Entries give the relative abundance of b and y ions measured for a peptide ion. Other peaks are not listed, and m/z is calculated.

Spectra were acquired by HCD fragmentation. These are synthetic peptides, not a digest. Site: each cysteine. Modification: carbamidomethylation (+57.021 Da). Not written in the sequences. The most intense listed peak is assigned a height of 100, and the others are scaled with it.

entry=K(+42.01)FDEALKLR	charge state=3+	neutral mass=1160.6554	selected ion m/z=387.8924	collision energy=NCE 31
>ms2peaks
175.119|34 [y1]
208.653|5 [y3^2+]
265.195|10 [y4^2+]
288.203|57 [y2]
300.713|23 [y5^2+]
318.181|17 [b2]
365.235|23 [y6^2+]
416.298|100 [y3]
422.748|56 [y7^2+]
433.208|24 [b3]
496.282|56 [y8^2+]
529.382|53 [y4]
562.251|11 [b4]
600.419|48 [y5]
633.288|3 [b5]
729.462|32 [y6]
844.489|28 [y7]
END

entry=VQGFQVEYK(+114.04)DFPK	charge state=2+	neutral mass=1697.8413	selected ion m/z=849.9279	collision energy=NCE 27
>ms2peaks
147.113|3 [y1]
228.134|63 [b2]
244.166|41 [y2]
285.156|40 [b3]
391.234|25 [y3]
432.224|25 [b4]
506.261|18 [y4]
560.283|16 [b5]
634.320|7 [y9^2+]
659.351|12 [b6]
707.854|8 [y10^2+]
736.364|37 [y11^2+]
748.399|21 [y5]
788.394|8 [b7]
800.394|22 [y12^2+]
911.462|45 [y6]
951.457|4 [b8]
1040.505|91 [y7]
1139.573|84 [y8]
1193.595|5 [b9]
1267.632|57 [y9]
1308.622|7 [b10]
1414.700|14 [y10]
1455.690|11 [b11]
1471.722|100 [y11]
END

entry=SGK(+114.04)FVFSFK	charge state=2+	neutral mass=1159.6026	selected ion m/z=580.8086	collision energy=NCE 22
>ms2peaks
147.113|18 [y1]
294.181|17 [y2]
381.213|38 [y3]
387.199|76 [b3]
508.782|76 [y7^2+]
528.282|47 [y4]
534.267|24 [b4]
537.293|23 [y8^2+]
627.350|30 [y5]
633.336|41 [b5]
774.419|100 [y6]
780.404|28 [b6]
867.436|9 [b7]
1014.504|16 [b8]
1016.556|6 [y7]
END

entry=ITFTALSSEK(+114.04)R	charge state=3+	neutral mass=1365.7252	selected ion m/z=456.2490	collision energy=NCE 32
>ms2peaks
175.119|6 [y1]
215.139|14 [b2]
317.169|1 [y4^2+]
360.685|3 [y5^2+]
417.257|18 [y2]
452.746|1 [y7^2+]
463.255|2 [b4]
503.270|3 [y8^2+]
534.292|5 [b5]
546.299|13 [y3]
633.331|39 [y4]
720.363|100 [y5]
833.448|37 [y6]
904.485|35 [y7]
1005.532|23 [y8]
END

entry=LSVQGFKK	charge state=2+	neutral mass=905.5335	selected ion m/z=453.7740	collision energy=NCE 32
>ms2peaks
147.113|44 [y1]
201.123|47 [b2]
275.208|31 [y2]
353.716|15 [y6^2+]
380.721|8 [b7^2+]
397.232|22 [y7^2+]
479.298|46 [y4]
607.356|41 [y5]
706.425|56 [y6]
760.435|23 [b7]
793.457|100 [y7]
END

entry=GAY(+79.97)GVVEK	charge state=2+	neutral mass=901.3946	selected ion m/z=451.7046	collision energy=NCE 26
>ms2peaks
129.066|31 [b2]
147.113|26 [y1]
276.155|26 [y2]
372.096|23 [b3]
375.224|27 [y3]
387.675|1 [y6^2+]
423.194|59 [y7^2+]
429.117|14 [b4]
474.292|5 [y4]
528.185|21 [b5]
531.314|38 [y5]
627.254|11 [b6]
756.296|5 [b7]
774.343|100 [y6]
845.380|1 [y7]
END

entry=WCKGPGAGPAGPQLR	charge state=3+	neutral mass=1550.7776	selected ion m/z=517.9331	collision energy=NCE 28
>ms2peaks
175.119|6 [y1]
257.161|11 [y4^2+]
285.672|7 [y5^2+]
288.203|3 [y2]
343.658|2 [b6^2+]
347.117|8 [b2]
369.716|91 [y7^2+]
379.176|3 [b7^2+]
398.227|25 [y8^2+]
407.687|7 [b8^2+]
416.262|4 [y3]
456.213|6 [b9^2+]
491.732|5 [b10^2+]
510.783|7 [y11^2+]
513.314|53 [y4]
520.243|2 [b11^2+]
532.234|4 [b4]
539.294|12 [y12^2+]
570.336|100 [y5]
603.341|29 [y13^2+]
629.286|2 [b5]
641.373|63 [y6]
683.356|51 [y14^2+]
686.308|2 [b6]
738.426|40 [y7]
757.345|8 [b7]
795.447|21 [y8]
814.366|23 [b8]
866.484|3 [y9]
923.506|3 [y10]
982.456|2 [b10]
1020.559|4 [y11]
1077.580|8 [y12]
END

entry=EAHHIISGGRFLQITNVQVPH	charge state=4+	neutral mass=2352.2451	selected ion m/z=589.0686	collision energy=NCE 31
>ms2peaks
156.077|100 [y1]
253.130|72 [y2]
338.146|9 [b3]
352.198|6 [y3]
475.205|13 [b4]
480.257|4 [y4]
482.925|2 [b13^3+]
579.325|3 [y5]
588.289|12 [b5]
603.312|3 [b11^2+]
659.854|7 [b12^2+]
693.368|4 [y6]
701.373|4 [b6]
718.396|5 [y19^3+]
723.884|19 [b13^2+]
733.399|2 [b20^3+]
780.426|5 [b14^2+]
794.416|2 [y7]
826.947|2 [y15^2+]
887.971|3 [b16^2+]
END

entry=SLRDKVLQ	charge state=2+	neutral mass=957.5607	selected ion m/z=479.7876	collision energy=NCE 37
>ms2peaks
147.076|100 [y1]
201.123|10 [b2]
260.160|26 [y2]
350.211|19 [b6^2+]
357.224|12 [b3]
406.753|7 [b7^2+]
472.251|19 [b4]
600.346|73 [b5]
699.415|53 [b6]
812.499|20 [b7]
END